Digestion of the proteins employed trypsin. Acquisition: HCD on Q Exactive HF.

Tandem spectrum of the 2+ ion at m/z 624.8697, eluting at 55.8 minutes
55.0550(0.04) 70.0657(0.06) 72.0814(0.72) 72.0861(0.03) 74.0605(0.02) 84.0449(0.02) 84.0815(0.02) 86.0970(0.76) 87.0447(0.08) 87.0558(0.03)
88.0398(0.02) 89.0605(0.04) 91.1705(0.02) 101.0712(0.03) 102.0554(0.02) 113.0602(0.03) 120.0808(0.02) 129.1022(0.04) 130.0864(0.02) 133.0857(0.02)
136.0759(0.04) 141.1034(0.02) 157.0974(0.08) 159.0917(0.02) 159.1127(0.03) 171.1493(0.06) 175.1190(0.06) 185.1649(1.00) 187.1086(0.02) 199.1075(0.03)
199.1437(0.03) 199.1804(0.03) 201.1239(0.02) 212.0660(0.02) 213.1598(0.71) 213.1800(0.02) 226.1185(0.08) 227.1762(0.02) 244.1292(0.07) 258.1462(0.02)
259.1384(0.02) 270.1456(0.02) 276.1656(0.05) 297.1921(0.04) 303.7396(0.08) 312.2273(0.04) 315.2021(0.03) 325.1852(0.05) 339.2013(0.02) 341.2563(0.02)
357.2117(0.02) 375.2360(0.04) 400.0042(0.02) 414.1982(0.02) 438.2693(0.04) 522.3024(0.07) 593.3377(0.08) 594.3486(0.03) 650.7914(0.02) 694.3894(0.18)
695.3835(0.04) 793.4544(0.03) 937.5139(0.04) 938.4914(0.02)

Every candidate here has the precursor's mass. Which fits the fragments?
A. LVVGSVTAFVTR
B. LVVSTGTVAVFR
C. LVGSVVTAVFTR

It is A, LVVGSVTAFVTR. b and y ions matched in the spectrum: 10 for A, 4 for B and 8 for C.

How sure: firm, 99%
Peak labels: 175.1190 [y1+], 276.1656 [y2+], 375.2360 [y3+], 522.3024 [y4+], 593.3377 [y5+], 694.3894 [y6+], 793.4544 [y7+], 937.5139 [y9+], 213.1598 [b2+], 312.2273 [b3+], 259.1384 [y2-NH3+], 438.2693 [b5-H2O+], 185.1649 [a2+], 129.1022 [internal VG-CO], 157.0974 [internal VG], 159.1127 [internal SV-CO], 171.1493 [internal VV-CO], 187.1086 [internal SV], 199.1437 [internal VV], 201.1239 [internal VT], 226.1185 [internal VGS-H2O], 244.1292 [internal VGS], 72.0814 [imm V], 74.0605 [imm T], 86.0970 [imm L/I], 120.0808 [imm F]